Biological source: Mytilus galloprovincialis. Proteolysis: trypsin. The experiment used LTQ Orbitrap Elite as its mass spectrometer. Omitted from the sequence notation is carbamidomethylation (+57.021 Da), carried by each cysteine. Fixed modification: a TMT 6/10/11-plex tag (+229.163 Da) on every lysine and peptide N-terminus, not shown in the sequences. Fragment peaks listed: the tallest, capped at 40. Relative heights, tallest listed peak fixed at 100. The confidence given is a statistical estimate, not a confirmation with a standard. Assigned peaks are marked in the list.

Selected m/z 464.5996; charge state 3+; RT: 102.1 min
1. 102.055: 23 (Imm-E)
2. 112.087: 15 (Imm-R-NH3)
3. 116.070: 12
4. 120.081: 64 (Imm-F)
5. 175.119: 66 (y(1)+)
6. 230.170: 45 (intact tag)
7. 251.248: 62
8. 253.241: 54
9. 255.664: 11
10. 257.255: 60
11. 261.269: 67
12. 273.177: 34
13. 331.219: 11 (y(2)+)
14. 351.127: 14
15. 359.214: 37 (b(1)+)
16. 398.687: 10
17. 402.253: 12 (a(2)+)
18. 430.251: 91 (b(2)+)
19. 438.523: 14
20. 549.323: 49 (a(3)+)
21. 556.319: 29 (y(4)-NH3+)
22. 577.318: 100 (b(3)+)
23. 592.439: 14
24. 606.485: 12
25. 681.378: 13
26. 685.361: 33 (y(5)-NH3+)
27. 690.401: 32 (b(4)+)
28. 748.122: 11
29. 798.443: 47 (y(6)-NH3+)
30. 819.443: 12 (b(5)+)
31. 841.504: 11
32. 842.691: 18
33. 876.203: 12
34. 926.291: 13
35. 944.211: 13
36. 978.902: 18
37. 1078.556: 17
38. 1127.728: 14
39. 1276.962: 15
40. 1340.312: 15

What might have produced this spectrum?
EAFLELERR
Match confidence: secure

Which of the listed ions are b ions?
b1, b2, b3, b4 and b5.